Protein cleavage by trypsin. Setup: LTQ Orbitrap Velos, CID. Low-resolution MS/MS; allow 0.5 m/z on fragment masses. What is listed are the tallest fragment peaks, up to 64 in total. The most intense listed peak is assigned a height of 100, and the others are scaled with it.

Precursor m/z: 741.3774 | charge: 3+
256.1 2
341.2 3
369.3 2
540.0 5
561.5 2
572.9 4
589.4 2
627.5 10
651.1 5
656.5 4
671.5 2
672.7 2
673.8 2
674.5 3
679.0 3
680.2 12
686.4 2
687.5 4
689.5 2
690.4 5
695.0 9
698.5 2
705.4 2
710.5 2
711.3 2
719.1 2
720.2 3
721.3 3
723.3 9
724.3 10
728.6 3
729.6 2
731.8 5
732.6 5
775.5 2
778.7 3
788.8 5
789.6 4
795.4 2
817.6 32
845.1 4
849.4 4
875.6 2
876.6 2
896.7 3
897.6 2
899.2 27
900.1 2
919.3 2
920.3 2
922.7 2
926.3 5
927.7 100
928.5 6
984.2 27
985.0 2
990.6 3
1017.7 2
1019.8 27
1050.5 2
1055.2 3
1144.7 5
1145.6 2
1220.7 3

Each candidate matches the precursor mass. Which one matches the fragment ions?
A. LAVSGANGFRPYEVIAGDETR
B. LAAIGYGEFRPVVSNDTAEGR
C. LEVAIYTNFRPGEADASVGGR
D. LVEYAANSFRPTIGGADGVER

B: LAAIGYGEFRPVVSNDTAEGR. Looking at matched b and y ions, we get 6 for A, 20 for B, 5 for C and 4 for D.

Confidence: very strong, 99%
Marked peaks:
256.1  b3
369.3  b4
572.9  y11²⁺
589.4  b6
651.1  y12²⁺
680.2  y19³⁺
687.5  b13²⁺
724.3  y13²⁺
817.6  y15²⁺
849.4  y8
899.2  y16²⁺
927.7  y17²⁺
984.2  y18²⁺
1019.8  y19²⁺
1055.2  y20²⁺
1144.7  y11
1145.6  y11 iso1